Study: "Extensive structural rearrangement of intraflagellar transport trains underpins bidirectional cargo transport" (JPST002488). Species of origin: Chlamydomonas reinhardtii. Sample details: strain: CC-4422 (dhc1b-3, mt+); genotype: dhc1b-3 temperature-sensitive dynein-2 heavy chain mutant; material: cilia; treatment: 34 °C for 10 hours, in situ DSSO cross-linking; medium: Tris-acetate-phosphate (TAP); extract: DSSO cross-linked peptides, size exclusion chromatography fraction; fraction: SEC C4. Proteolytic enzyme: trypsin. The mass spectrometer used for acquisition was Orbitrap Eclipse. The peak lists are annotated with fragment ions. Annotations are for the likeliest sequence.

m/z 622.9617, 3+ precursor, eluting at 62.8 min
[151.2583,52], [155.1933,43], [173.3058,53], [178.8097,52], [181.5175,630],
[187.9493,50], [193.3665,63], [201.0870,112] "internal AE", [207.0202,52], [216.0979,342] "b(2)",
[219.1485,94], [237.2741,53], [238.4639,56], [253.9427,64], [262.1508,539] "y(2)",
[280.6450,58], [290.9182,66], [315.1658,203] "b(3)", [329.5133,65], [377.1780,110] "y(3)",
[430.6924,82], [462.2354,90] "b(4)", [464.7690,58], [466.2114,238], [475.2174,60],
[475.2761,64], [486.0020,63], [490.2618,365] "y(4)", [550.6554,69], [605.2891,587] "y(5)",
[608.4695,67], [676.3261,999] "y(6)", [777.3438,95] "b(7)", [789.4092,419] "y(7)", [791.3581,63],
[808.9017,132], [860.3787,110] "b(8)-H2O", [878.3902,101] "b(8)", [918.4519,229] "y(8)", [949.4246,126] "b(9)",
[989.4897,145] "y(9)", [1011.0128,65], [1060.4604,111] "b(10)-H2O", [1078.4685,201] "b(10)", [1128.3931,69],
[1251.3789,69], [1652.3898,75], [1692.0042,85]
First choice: SQVFEDATAEIADIDSR
Assignment confidence: 0.99
Modifications: none
Precursor mass error: -0.6 ppm
Matched intensity: 64%
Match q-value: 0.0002
From protein: Variable flagella 3 (VFL3, Q68UI8)
Location: 564-580